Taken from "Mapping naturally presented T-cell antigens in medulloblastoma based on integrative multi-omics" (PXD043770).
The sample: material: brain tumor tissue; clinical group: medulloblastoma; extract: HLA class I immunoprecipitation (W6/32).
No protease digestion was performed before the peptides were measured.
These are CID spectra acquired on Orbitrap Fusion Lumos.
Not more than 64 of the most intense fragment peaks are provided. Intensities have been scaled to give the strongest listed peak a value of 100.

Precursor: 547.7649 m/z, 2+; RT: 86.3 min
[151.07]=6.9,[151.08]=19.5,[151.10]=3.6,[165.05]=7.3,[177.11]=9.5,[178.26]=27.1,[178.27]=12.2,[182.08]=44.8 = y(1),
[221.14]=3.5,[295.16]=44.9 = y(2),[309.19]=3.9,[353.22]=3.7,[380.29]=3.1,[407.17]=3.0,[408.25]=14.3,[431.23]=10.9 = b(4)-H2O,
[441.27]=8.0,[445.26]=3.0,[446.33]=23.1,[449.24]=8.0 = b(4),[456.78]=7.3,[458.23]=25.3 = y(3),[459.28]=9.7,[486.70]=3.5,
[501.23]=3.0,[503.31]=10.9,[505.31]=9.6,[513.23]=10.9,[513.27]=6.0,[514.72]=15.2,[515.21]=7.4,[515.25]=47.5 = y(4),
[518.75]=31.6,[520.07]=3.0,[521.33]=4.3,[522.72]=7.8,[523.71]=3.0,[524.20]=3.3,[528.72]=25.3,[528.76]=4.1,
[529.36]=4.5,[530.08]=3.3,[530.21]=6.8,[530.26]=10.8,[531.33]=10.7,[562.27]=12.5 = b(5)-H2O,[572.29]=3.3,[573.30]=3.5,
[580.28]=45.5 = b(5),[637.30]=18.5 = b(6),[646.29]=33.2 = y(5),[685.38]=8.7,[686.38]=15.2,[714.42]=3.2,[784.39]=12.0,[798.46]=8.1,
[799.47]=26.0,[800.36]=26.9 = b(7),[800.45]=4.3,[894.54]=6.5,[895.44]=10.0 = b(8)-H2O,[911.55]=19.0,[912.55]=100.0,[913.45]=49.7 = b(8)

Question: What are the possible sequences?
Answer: FTSIMGYLY (prob. 99%)
Likely co-fragmented peptide: LLSEELLLY, 2+, precursor 546.81. Ions: 408.25 (y(3)), 521.33 (y(4)), 572.29 (b(5)), 685.38 (b(6)), 798.46 (b(7)), 911.55 (b(8))